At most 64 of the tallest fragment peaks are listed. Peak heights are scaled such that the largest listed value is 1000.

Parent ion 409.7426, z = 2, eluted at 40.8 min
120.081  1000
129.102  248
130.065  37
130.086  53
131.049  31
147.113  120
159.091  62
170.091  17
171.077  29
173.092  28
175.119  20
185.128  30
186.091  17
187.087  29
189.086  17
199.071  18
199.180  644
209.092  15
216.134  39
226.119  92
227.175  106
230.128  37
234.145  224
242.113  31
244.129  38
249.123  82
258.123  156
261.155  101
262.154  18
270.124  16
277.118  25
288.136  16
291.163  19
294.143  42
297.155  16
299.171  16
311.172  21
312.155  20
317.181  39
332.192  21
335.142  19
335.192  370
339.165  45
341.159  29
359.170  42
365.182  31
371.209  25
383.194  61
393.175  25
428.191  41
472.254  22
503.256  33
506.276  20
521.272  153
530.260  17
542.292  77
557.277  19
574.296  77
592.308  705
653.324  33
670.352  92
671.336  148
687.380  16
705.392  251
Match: IIAWTSK
Reliability: 0.99
PTMs: none
Molecular formula: C39H63N9O10
Mass error: +1.0 ppm
Bonds covered: 6 of 6
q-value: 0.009
From protein: SLAM family member 5 (CD84, Q9UIB8)
Protein positions: 51-57
Organism: Homo sapiens
Precursor neutral mass: 817.471 Da
Annotated peaks:
120.081  1000 [n/a]
129.102  248 [y1-H2O]
130.065  37 [n/a]
130.086  53 [y1-NH3]
131.049  31 [n/a]
147.113  120 [y1]
159.091  62 [immonium W]
170.091  17 [n/a]
171.077  29 [int TS-H2O]
173.092  28 [n/a]
175.119  20 [n/a]
185.128  30 [int IA]
186.091  17 [n/a]
187.087  29 [n/a]
189.086  17 [int TS]
199.071  18 [n/a]
199.180  644 [a2]
209.092  15 [n/a]
216.134  39 [y2-H2O]
226.119  92 [n/a]
227.175  106 [b2]
230.128  37 [int AW-CO]
234.145  224 [y2]
242.113  31 [n/a]
244.129  38 [n/a]
249.123  82 [n/a]
258.123  156 [int AW]
261.155  101 [n/a]
262.154  18 [n/a]
270.124  16 [int WT-H2O]
277.118  25 [n/a]
288.136  16 [int WT]
291.163  19 [n/a]
294.143  42 [n/a]
297.155  16 [n/a]
299.171  16 [n/a]
311.172  21 [n/a]
312.155  20 [n/a]
317.181  39 [y3-H2O]
332.192  21 [n/a]
335.142  19 [n/a]
335.192  370 [y3]
339.165  45 [n/a]
341.159  29 [int AWT-H2O]
359.170  42 [int AWT]
365.182  31 [n/a]
371.209  25 [int IAW]
383.194  61 [n/a]
393.175  25 [n/a]
428.191  41 [n/a]
472.254  22 [int IAWT]
503.256  33 [y4-H2O]
506.276  20 [n/a]
521.272  153 [y4]
530.260  17 [n/a]
542.292  77 [n/a]
557.277  19 [n/a]
574.296  77 [y5-H2O]
592.308  705 [y5]
653.324  33 [n/a]
670.352  92 [n/a]
671.336  148 [n/a]
687.380  16 [y6-H2O]
705.392  251 [y6]

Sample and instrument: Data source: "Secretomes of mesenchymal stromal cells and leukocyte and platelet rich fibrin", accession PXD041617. Material from Homo sapiens was analysed. Conditions of this sample: material: L-PRF conditioned medium; extract: conditioned medium, 3 kDa ultrafiltration. Enzyme: trypsin. MS2 spectra: HCD, acquired on LTQ Orbitrap Elite.